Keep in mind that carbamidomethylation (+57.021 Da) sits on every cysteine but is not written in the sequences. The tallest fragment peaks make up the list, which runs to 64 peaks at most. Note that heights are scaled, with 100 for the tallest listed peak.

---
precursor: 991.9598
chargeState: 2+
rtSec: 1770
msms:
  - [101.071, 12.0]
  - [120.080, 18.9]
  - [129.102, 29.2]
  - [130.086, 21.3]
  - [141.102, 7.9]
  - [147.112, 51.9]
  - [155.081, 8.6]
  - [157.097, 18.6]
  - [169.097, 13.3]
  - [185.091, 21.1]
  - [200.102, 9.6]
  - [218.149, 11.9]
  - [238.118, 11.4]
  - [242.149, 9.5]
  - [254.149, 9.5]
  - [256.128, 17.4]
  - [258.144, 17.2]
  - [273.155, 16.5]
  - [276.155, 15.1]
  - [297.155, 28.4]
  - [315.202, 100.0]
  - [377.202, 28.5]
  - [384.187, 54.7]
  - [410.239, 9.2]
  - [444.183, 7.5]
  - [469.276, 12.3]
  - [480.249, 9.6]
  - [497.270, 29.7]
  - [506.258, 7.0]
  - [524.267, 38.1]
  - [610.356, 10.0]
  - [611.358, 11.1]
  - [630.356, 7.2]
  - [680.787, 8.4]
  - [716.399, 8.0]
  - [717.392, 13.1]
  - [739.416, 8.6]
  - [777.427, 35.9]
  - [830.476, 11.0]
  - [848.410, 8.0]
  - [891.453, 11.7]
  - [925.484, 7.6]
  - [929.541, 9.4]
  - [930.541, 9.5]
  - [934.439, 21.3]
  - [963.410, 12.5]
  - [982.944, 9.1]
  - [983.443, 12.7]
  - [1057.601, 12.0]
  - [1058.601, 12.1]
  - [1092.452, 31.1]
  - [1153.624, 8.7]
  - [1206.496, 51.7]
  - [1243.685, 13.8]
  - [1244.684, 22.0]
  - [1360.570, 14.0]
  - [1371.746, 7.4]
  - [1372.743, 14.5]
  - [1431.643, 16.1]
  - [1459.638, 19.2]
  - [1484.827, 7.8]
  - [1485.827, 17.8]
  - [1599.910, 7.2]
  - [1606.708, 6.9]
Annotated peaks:
- 147.112: y1
- 276.155: y2
- 377.202: y3
- 524.267: y4
- 891.453: y8
- 848.410: y13++
- 934.439: y15++
- 444.183: b4
- 963.410: b7
- 1092.452: b8
- 1206.496: b9
- 1360.570: b11
- 680.787: b11++
- 1459.638: b12
- 1606.708: b13
- 129.102: y1-H2O
- 130.086: y1-NH3
- 258.144: y2-H2O
- 506.258: y4-H2O
- 1431.643: a12
- 982.944: p-H2O++
- 983.443: p-NH3++
- 254.149: internal PGV
- 120.080: Imm-F
Peptide matches:
#1 DGDRFWWENPGVFTEK (firm)
Modified residues: none
Formula: C92H123N23O27
Calculated mass: 1981.8959 Da
Backbone bonds with an ion: 11 of 15
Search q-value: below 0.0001
Looks chimeric with: SPAQILQWQVLSNTVPAK (2+, m/z 990.54): b2 185.091, y2 218.149, b3 256.128, y3 315.202, b4 384.187, b5 497.270, b6 610.356

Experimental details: Proteins were proteolysed with trypsin. The experiment used Orbitrap Exploris 480 as its mass spectrometer.